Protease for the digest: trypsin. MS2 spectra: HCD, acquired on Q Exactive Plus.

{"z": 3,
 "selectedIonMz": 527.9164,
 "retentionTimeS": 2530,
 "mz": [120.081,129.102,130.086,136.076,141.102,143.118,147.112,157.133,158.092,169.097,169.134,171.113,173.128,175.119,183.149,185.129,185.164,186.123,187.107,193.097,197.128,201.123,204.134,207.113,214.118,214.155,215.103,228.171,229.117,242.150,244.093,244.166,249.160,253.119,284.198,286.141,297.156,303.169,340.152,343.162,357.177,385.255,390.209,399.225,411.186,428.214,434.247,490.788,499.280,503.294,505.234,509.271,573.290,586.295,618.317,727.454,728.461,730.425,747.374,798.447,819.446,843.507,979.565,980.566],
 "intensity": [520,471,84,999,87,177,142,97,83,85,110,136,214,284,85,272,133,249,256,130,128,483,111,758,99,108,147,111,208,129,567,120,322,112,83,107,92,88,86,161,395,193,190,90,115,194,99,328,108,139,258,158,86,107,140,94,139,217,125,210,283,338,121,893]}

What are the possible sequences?
DIVYTENELDSQR (confidence 99%)

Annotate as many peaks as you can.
{"Y immonium": 136.076, "a2": 201.123, "internal NEL": 357.177, "y1": 175.119, "y4": 505.234, "b2": 229.117, "y3": 390.209, "y5": 618.317, "y6": 747.374, "y4^2": 253.119, "y1-NH3": 158.092}